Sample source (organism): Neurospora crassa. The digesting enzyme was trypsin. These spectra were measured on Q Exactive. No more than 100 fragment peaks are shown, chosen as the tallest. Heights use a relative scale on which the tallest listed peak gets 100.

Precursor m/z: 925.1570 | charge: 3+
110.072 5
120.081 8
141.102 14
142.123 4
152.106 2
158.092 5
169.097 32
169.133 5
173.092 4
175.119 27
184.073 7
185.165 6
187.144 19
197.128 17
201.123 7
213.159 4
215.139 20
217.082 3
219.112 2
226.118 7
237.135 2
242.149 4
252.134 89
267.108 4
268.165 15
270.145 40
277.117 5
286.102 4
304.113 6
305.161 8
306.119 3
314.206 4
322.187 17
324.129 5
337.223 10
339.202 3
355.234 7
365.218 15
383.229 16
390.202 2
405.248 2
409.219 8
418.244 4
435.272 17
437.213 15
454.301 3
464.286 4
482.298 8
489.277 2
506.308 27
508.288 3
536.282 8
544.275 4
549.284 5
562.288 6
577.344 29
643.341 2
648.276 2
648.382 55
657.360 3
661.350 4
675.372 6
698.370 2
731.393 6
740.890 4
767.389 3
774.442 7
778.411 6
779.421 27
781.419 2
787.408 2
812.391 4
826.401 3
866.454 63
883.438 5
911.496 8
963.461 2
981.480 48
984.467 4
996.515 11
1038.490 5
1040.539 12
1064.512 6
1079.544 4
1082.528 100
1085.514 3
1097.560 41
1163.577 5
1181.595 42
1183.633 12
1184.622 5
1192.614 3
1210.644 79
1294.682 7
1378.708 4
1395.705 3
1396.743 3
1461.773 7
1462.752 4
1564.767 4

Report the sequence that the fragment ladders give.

Since the precursor at m/z 925.1570 has charge 3+, its neutral mass is 2772.449 Da.

Start at 19.018 (water plus a proton) and follow the y series from the C-terminus:
y1 175.119: +156.101 = R
y2 322.187: +147.068 = F
y3 435.272: +113.085 = L/I
y4 506.308: +71.036 = A
y5 577.344: +71.036 = A
y6 648.382: +71.038 = A
y7 779.421: +131.039 = M
y8 866.454: +87.033 = S
y9 981.480: +115.026 = D
y10 1082.528: +101.048 = T
y11 1181.595: +99.067 = V
y12 1294.682: +113.087 = L/I
Taking the last y ion from MH+ leaves 1478.77 = residues left unassigned

b-ion ladder, read starting at the N-terminus, from a single proton (1.007):
b2 215.139: +214.132 = a mass that would fit L/I + T
b? 562.288: +347.149 = residues left unassigned
b? 675.372: +113.084 = L/I
b? 774.442: +99.070 = V
b? 911.496: +137.054 = H
b? 1040.539: +129.043 = E
b? 1097.560: +57.021 = G
b? 1210.644: +113.084 = L/I

b 1210.644 plus y 1294.682 differs from the neutral mass plus two protons by 269.14 = residues left unassigned

Together the steps give [214.132 Da][347.149 Da]LVHEGL[269.14 Da]LVTDSMAAALFR, with each open stretch written as its mass. Mass does not tell L from I, so L stands for either.

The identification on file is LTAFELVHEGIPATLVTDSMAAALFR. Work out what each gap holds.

214.132 Da is LT, whose residues add up to 214.132.
347.149 Da is AFE, whose residues add up to 347.148.
269.14 Da is PAT, whose residues add up to 269.138.
Whole peptide: calculated 2772.452 Da, measured 2772.449.

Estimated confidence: 99%
Interpreted peaks:
imm. H	110.072
imm. F	120.081
internal PA-CO	141.102
y1-NH3	158.092
internal PA	169.097
internal TA	173.092
y1	175.119
internal LV-CO	185.165
a2	187.144
b2-H2O	197.128
internal VT	201.123
internal LV	213.159
b2	215.139
internal TD	217.082
internal AF	219.112
internal VH	237.135
internal PAT-H2O	252.134
internal HE	267.108
b3-H2O	268.165
internal PAT	270.145
internal FE	277.117
internal TDS-H2O	286.102
internal TDS	304.113
y2-NH3	305.161
internal HEG-H2O	306.119
internal TLV	314.206
y2	322.187
internal HEG	324.129
internal GIPA	339.202
internal IPAT	383.229
internal FEL	390.202
y3-NH3	418.244
y3	435.272
internal HEGI	437.213
internal PATLV	482.298
y4-NH3	489.277
y4	506.308
b5-H2O	544.275
b10++	549.284
b5	562.288
y5	577.344
y6	648.382
b6-H2O	657.360
b6	675.372
y13++	698.370
b14-H2O++	731.393
b7	774.442
y7	779.421
y8	866.454
b8	911.496
y9	981.480
b9	1040.539
y10-H2O	1064.512
b10-H2O	1079.544
y10	1082.528
b10	1097.560
y11-H2O	1163.577
y11	1181.595
b11	1210.644
y12	1294.682
y13-NH3	1378.708
b14-H2O	1461.773